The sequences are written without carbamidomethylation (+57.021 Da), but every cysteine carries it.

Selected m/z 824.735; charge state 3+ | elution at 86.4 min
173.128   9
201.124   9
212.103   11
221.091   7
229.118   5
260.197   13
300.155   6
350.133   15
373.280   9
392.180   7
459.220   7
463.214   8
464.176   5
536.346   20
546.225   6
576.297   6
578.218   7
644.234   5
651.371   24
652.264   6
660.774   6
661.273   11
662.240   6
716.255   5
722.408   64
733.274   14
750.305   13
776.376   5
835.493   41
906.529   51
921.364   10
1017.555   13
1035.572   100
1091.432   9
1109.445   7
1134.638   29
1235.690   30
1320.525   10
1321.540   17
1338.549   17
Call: YGENNTAGNSTQTVEALADYLIK, probability 99%
Formula: C106H166N28O40
Source protein: Profilin (SMACR_00958, A0A8S8ZRR2)
Taxon: Sordaria macrospora
Precursor neutral mass: 2471.183 Da
Specificity: one end was not made by the enzyme
Stretches of unproven order: Y1-G2, T6-A7, G8-N9, S10-T11, I22-K23
Fragment annotation: [(260.197, "y2"), (373.280, "y3"), (536.346, "y4"), (651.371, "y5"), (722.408, "y6"), (835.493, "y7"), (906.529, "y8"), (1035.572, "y9"), (1134.638, "y10"), (1235.690, "y11"), (221.091, "b2"), (350.133, "b3"), (464.176, "b4"), (578.218, "b5"), (750.305, "b7"), (921.364, "b9"), (1109.445, "b11"), (1338.549, "b13"), (1017.555, "y9-H2O"), (662.240, "b6-NH3"), (733.274, "b7-NH3"), (1091.432, "b11-H2O"), (1320.525, "b13-H2O"), (1321.540, "b13-NH3"), (173.128, "TV-CO internal"), (201.124, "TV internal"), (229.118, "VE internal"), (300.155, "VEA internal"), (392.180, "DYL internal")]

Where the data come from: The sample was prepared from Sordaria macrospora. Sample details: strain: R19027 (wild type); genotype: wild type; genome: PRJNA391581; material: mycelium; time: 7 days; medium: BMM liquid medium; method: trypsin digestion, pH 8. The proteins had been digested by trypsin.